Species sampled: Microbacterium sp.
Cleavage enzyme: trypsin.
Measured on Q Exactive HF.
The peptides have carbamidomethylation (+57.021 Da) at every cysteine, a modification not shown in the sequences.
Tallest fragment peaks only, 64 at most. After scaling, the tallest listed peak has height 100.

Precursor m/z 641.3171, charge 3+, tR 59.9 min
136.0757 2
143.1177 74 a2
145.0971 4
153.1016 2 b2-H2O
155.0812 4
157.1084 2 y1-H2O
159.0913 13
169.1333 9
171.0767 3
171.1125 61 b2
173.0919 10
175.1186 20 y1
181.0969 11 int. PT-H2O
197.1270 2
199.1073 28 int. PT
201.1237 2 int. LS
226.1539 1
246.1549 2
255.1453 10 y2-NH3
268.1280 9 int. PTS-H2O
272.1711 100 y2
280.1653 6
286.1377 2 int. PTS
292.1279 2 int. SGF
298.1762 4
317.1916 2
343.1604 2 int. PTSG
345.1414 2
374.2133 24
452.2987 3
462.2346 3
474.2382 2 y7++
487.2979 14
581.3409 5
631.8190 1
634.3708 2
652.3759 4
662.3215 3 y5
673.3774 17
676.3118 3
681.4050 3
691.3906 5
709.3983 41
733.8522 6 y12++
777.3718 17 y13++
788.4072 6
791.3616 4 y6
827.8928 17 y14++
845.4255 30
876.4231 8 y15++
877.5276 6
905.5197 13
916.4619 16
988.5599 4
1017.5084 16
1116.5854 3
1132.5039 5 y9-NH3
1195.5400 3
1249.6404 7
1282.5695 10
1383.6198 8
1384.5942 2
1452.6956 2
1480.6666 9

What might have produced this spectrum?
GIPTSGFLSDRENFEPR (high)

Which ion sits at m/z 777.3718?
The ion y13++ accounts for m/z 777.3718: the last 13 residues (SGFLSDRENFEPR), charge 2+.

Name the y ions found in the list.
y1, y2, y5, y6, y7, y12, y13, y14 and y15.

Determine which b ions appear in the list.
b2.